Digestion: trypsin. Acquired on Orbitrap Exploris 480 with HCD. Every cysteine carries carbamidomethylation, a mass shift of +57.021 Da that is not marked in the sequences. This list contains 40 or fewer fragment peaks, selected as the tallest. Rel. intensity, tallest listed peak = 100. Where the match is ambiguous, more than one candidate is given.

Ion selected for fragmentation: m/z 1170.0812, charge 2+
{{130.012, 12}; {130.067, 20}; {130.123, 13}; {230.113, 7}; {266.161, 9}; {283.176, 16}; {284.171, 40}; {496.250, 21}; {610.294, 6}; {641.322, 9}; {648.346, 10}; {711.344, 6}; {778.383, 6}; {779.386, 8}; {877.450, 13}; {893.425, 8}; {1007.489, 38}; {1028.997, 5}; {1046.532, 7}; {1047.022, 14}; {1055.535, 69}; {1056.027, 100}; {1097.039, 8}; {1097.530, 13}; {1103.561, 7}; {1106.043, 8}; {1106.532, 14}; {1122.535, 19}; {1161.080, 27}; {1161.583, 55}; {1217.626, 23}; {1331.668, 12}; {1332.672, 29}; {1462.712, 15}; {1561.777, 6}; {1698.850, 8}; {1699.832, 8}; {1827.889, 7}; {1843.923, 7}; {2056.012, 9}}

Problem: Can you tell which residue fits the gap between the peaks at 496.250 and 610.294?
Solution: A difference of 114.044 is observed; it matches asparagine (N), residue mass 114.043.

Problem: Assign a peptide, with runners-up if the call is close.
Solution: TQPGKEHVMNPLPQATNPDHK
Conf.: firm, 99%
Not ruled out: -

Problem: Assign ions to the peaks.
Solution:
- 230.113: b2
- 266.161: y2-H2O
- 283.176: int. PGK
- 284.171: y2
- 496.250: y4
- 610.294: y5
- 641.322: b6
- 648.346: int. PGKEHV
- 711.344: y6
- 778.383: b7
- 779.386: b14++
- 877.450: b8
- 1007.489: y9
- 1046.532: y19-H2O++
- 1047.022: y19-NH3++
- 1055.535: y19++
- 1097.039: b20++
- 1122.535: b10
- 1161.080: precursor-H2O++
- 1161.583: precursor-H2O++ iso1
- 1217.626: y11
- 1331.668: y12
- 1332.672: b12
- 1462.712: y13
- 1561.777: y14
- 1698.850: y15
- 1827.889: y16
- 1843.923: b17
- 2056.012: b19

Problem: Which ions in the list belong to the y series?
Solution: y2, y4, y5, y6, y9, y11, y12, y13, y14, y15, y16 and y19.

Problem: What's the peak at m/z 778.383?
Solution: At m/z 778.383: b7, corresponding to the first 7 residues (TQPGKEH), charge 1+.

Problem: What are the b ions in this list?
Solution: b2, b6, b7, b8, b10, b12, b14, b17, b19 and b20.